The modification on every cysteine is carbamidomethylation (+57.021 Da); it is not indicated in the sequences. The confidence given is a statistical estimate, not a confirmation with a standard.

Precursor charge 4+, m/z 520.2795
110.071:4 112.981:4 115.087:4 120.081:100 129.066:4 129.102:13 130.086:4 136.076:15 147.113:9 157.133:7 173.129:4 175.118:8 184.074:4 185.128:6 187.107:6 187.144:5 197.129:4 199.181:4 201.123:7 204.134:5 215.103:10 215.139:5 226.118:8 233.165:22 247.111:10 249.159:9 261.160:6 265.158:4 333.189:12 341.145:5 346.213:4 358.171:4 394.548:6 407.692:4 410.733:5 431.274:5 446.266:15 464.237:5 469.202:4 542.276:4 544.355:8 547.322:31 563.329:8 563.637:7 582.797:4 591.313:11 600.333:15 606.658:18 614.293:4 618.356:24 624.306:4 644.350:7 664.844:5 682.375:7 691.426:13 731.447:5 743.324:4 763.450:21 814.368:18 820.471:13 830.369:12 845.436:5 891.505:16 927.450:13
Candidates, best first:
#1 FLEARQEEALAEFLQRK (confidence 0.99)
Modifications: none
Formula: C93H148N26O28
Calculated mass: 2077.0956 Da
Mass error: -3.2 ppm
Neutral mass: 2077.089 Da
Interpreted peaks: imm(F) = 120.081 | y1-H2O = 129.102 | y1-NH3 = 130.086 | y1 = 147.113 | a2 = 233.165 | b2 = 261.160 | y5(2+) = 346.213 | y6(2+) = 410.733 | y3 = 431.274 | y4 = 544.355 | y14(3+) = 563.637 | y15(3+) = 606.658 | y16(3+) = 644.350 | y5 = 691.426 | y6 = 820.471 | y7 = 891.505

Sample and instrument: The study's record names Homo sapiens and Mus musculus. Recorded for this sample: strain: C57BL/6; material: cerebellum; genotype: wild type; extract: whole tissue lysate (8 M urea); method: Orbitrap Exploris 480. Digestion protease: trypsin. The method of fragmentation was HCD.